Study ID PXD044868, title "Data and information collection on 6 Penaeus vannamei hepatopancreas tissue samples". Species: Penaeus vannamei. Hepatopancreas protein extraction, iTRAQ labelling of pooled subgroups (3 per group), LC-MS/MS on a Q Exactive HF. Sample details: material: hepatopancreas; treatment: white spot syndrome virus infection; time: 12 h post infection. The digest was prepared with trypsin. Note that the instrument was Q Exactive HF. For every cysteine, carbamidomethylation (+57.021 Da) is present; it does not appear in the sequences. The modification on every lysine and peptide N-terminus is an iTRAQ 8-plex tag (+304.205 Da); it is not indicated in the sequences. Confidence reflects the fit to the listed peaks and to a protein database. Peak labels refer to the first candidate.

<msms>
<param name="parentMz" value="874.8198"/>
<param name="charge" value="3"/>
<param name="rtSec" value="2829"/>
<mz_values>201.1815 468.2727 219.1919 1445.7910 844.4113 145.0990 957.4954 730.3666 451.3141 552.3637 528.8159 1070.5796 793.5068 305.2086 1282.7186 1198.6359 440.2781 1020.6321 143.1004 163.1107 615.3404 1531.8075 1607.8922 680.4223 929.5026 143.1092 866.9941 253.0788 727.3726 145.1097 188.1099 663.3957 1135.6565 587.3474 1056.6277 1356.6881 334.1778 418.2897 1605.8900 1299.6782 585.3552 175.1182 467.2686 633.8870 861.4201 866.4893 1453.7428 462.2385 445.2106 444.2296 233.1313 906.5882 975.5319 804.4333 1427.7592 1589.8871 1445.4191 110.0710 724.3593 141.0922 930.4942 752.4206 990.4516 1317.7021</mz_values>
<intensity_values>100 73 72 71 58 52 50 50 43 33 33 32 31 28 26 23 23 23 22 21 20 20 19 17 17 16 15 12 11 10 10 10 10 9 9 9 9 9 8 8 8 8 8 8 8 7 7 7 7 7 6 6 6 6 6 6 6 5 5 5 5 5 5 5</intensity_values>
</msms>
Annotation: 175.1182 (y1 +R), 724.3593 (y6), 861.4201 (y7 +H), 990.4516 (y8 +E), 1356.6881 (y12), 1453.7428 (y13 +P), 727.3726 (y13^2), 1056.6277 (b4), 528.8159 (b4^2), 585.3552 (b5^2 +L), 633.8870 (b6^2 +P), 110.0710 (H immonium)
Candidates, best first:
* GKFDLPPGVLEHFETATR (highly likely)
Chemical formula: C106[13C]14H188N30[15N]2O33
Calculated mass: 2621.4427 Da
Explained intensity: 9%
Bonds covered: 7 of 17
Precursor neutral mass: 2621.438 Da
Specificity: one end was not made by the enzyme